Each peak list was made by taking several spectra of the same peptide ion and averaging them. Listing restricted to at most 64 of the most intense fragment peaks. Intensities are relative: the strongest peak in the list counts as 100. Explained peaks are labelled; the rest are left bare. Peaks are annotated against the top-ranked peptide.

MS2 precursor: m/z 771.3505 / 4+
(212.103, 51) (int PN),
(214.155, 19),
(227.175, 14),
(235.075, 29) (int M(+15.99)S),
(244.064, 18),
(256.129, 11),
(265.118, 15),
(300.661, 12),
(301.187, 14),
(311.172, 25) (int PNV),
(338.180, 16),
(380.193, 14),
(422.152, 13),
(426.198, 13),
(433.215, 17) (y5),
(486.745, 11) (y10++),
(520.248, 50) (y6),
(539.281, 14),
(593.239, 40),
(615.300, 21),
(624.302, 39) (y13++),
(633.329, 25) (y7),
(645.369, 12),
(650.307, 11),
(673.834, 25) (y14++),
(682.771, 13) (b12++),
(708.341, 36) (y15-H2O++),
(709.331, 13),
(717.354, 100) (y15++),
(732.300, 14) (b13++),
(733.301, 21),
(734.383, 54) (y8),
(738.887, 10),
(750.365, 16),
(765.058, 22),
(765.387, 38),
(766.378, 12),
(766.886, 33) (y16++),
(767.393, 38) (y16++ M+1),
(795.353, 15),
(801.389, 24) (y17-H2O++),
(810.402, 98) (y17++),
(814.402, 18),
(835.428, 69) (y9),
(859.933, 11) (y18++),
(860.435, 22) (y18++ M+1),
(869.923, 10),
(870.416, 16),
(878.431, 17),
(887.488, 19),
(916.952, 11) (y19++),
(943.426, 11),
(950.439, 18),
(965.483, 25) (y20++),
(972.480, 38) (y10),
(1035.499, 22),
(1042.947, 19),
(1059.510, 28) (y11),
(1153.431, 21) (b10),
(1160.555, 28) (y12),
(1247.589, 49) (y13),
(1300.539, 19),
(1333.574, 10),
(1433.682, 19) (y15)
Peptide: EESRM(+15.99)SGEC(+57.02)APNVSVSVSTSHTTISGGGSR - almost certain
Elemental formula: C120H200N40O51S2
Calculated monoisotopic mass: 3081.3728 Da
Matched intensity: 63%
Bond coverage: 16 of 29
From protein: Keratin, type II cytoskeletal 1 (KRT1, P04264)
Location: 489-518
Taxon: Homo sapiens
Stretches of unproven order: E1-A10, G26-R30

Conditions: Sample origin: Homo sapiens. Ions fragmented via HCD.